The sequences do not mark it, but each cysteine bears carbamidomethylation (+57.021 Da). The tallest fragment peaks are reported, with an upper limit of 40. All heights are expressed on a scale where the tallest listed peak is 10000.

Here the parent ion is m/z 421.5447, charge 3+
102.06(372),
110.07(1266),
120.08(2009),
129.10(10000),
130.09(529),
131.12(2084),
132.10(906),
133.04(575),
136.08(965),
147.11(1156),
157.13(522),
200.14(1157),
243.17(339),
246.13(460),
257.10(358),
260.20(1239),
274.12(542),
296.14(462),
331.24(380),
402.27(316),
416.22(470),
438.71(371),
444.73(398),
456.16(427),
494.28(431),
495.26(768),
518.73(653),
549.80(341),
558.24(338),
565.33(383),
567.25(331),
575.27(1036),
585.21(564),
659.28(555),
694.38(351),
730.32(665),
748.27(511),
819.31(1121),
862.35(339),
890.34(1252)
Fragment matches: 132.10 -> y1, 260.20 -> y2, 331.24 -> y3, 402.27 -> y4, 565.33 -> y5, 694.38 -> y6, 416.22 -> y7^2, 444.73 -> y8^2, 495.26 -> y9^2, 575.27 -> y10^2, 274.12 -> b2, 243.17 -> y2-17, 246.13 -> a2, 296.14 -> int. TGH, 456.16 -> int. CTGH, 102.06 -> imm. E, 110.07 -> imm. H, 133.04 -> imm. C(cam), 136.08 -> imm. Y
Potential peptides:
1. LCTGHEYAAKI, 99%
Modified residues: only the fixed ones
Monoisotopic mass: 1261.6125 Da
Error: -0.2 ppm
Bonds covered: 10 of 10
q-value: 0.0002
Peptide ends: one end was not made by the enzyme
Stretches of unproven order: none

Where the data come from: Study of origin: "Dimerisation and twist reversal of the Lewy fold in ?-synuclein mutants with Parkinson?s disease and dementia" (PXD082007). Sampled organism(s): Homo sapiens. Sample conditions: material: brain; extract: sarkosyl-insoluble fraction; method: label-free LC-MS/MS, Q Exactive Plus. The protease here was trypsin. Fragmentation was carried out by HCD.